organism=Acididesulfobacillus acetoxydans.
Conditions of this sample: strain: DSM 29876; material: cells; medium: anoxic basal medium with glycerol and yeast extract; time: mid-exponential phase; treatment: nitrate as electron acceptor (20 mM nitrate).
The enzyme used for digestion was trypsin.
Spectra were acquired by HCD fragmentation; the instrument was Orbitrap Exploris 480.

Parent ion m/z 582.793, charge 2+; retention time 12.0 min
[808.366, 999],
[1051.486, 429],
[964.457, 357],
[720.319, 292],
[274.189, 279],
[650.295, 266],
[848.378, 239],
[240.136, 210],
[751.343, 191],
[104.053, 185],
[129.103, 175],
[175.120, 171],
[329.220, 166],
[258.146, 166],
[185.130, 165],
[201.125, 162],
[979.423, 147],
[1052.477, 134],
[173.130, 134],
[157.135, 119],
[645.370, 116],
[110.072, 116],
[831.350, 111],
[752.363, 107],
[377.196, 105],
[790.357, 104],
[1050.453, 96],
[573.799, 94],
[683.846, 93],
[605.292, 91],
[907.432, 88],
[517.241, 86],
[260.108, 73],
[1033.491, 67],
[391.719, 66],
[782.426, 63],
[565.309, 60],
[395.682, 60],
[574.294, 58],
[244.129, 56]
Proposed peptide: ISGVGTGTDAMR
Conf.: 0.99
Mods: none
Theoretical neutral mass: 1163.5605 Da
Share of listed intensity explained: 56%
Backbone bonds with an ion: 8 of 11
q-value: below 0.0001
Source protein: propanoyl-CoA C-acyltransferase (DEACI_1320, A0A8S0XVX5)
Species: Acididesulfobacillus acetoxydans
Neutral mass: 1163.571 Da
Residues the ladder does not order: G7-D9, A10-M11
What each peak is: 808.366 [y8], 1051.486 [y11], 964.457 [y10], 650.295 [y6], 240.136 [b3-18], 751.343 [y7], 104.053 [immonium M], 175.120 [y1], 258.146 [b3], 201.125 [b2], 173.130 [a2], 377.196 [y3], 790.357 [y8-18], 907.432 [y9], 517.241 [y11-18^2+], 395.682 [y8-18^2+], 244.129 [SGV internal]